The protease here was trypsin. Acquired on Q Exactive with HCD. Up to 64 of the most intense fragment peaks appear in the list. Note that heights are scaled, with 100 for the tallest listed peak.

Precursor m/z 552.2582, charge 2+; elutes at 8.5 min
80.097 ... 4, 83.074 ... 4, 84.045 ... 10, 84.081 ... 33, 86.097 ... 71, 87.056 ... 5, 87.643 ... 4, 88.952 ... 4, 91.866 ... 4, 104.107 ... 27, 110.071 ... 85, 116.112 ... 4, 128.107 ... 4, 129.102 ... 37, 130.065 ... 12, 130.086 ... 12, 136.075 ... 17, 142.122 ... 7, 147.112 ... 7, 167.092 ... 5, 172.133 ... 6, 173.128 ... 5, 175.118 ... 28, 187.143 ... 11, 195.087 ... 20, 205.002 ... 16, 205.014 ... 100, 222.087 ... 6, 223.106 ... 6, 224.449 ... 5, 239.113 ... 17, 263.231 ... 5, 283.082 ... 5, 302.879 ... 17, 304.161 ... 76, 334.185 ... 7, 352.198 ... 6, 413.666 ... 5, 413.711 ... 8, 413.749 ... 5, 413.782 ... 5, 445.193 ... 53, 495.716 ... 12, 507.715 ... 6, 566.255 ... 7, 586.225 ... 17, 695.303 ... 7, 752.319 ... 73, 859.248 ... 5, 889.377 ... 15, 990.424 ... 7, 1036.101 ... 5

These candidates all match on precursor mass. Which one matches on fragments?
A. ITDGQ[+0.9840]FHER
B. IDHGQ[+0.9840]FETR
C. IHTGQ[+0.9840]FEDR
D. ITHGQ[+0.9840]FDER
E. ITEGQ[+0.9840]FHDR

The peptide is ITHGQ[+0.9840]FDER (D).

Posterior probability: 99%
Identified fragments: [(175.118, "y1 +R"), (304.161, "y2 +E"), (566.255, "y4 +FD"), (695.303, "y5 +Q[+0.9840]"), (752.319, "y6 +G"), (889.377, "y7 +H"), (445.193, "y7 2+"), (990.424, "y8 +T"), (495.716, "y8 2+"), (352.198, "b3 +ITH"), (334.185, "b3-H2O"), (187.143, "a2"), (167.092, "internal-HG-CO"), (195.087, "internal-HG"), (239.113, "internal-TH"), (84.045, "imm(E-H2O)"), (86.097, "imm(L/I)"), (110.071, "imm(H)")]